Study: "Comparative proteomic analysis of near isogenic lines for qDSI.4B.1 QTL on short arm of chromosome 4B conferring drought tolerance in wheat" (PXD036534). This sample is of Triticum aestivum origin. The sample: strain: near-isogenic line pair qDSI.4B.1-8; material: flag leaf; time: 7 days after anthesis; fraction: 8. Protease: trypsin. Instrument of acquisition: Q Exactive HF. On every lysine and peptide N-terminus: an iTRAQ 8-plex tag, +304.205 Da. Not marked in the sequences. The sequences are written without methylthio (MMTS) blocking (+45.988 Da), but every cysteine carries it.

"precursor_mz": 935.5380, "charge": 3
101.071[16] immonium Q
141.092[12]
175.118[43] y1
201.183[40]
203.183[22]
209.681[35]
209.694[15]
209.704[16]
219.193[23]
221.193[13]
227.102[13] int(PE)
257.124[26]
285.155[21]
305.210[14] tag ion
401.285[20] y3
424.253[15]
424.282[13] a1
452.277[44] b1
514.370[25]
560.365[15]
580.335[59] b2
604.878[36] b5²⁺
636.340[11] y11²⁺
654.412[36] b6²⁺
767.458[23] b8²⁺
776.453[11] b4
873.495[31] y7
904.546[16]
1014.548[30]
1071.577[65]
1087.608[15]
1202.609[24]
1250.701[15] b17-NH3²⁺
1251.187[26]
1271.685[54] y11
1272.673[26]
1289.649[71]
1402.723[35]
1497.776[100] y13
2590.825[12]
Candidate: FQPVKVPEPSVDETIEILR
Posterior probability: 0.99
Could also be: none
Theoretical neutral mass: 2803.5945 Da
Mass error: -0.8 ppm
Explained intensity: 47%
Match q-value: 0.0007
Precursor neutral mass: 2803.592 Da
Order not fixed by the main ion series: P3-V4, P7-E8, P9-D12, E13-E16